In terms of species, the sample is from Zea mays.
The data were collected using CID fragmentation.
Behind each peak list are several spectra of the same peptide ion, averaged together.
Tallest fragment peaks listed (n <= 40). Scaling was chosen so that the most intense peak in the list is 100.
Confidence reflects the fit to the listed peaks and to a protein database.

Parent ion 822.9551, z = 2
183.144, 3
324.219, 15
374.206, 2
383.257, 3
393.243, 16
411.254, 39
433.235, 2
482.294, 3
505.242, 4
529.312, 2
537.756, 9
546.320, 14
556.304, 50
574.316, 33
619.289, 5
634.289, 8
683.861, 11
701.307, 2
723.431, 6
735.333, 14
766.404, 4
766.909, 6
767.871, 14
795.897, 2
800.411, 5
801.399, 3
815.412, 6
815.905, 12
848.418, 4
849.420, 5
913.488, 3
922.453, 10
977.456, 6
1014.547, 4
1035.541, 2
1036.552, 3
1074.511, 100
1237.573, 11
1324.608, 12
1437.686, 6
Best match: IPLSAQLPGN[Deamidated]MVYIK (90%)
Mods: deamidation on N10; Calculated monoisotopic mass: 1643.8957 Da; Share of listed intensity explained: 23%; Bonds covered: 6 of 14
Interpreted peaks: 183.144 -> a2, 324.219 -> b3, 383.257 -> a4, 393.243 -> b4-H2O, 411.254 -> b4, 482.294 -> b5, 723.431 -> b7, 766.404 -> y14^2, 766.909 -> y14^2 M+1, 922.453 -> y8, 1035.541 -> y9